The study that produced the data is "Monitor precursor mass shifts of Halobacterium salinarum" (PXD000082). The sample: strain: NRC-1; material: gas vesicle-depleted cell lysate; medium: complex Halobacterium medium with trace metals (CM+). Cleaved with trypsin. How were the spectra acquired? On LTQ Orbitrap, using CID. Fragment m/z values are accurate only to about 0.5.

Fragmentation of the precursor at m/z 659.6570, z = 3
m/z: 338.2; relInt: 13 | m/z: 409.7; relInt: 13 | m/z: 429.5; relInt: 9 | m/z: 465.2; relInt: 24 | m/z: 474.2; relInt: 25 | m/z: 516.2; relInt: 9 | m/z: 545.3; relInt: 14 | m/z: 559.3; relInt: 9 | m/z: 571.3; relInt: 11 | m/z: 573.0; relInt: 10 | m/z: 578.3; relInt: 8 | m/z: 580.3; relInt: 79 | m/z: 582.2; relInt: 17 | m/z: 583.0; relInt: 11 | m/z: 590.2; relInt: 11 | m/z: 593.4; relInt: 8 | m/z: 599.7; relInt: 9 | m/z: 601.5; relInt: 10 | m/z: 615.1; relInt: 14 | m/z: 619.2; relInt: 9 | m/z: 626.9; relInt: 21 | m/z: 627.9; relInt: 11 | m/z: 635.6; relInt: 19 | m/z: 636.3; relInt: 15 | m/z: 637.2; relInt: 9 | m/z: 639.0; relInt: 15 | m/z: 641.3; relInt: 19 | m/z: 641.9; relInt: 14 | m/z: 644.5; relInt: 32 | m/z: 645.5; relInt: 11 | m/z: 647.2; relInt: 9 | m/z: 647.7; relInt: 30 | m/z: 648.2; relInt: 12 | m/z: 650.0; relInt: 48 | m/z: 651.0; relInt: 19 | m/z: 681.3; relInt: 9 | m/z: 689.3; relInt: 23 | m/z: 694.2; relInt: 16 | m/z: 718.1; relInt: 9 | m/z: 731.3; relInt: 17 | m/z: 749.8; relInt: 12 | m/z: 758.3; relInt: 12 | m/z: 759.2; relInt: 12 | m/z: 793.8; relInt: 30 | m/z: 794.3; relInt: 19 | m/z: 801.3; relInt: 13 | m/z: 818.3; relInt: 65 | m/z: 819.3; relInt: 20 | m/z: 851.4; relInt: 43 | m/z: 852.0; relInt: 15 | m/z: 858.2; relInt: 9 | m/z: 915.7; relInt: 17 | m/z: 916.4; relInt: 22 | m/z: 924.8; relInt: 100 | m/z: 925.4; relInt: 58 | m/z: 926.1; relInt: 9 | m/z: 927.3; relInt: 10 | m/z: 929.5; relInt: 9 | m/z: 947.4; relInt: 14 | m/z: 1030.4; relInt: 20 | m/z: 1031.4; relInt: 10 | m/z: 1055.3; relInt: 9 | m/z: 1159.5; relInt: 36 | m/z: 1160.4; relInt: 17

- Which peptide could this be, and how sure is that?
  KFDAQVEPDESADELRK (99%)

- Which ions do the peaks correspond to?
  {"409.7": "b7^2 or y7^2", "474.2": "y8^2", "516.2": "b9^2", "545.3": "y4", "571.3": "b10-18^2 or y10-18^2", "580.3": "y10^2 or b10^2", "590.2": "b5", "644.5": "y11^2", "689.3": "b6", "731.3": "y6", "758.3": "y13^2", "793.8": "y14^2", "801.3": "b7-17 or y7-17", "818.3": "b7 or y7", "851.4": "y15^2", "924.8": "y16^2", "947.4": "y8", "1030.4": "b9", "1031.4": "b9 isotope", "1159.5": "y10 or b10"}

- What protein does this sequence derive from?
  Uncharacterized protein (VNG_0207H, Q9HSI9, Halobacterium salinarum), residues 19 to 35.

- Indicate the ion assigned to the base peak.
  The ion at m/z 924.8 is y16^2, corresponding to the last 16 residues (FDAQVEPDESADELRK), charge 2+.

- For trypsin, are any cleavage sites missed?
  The chain stayed uncut after K1 and R16, which makes 2.

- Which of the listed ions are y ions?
  y4, y6, y8, y11, y13, y14, y15 and y16.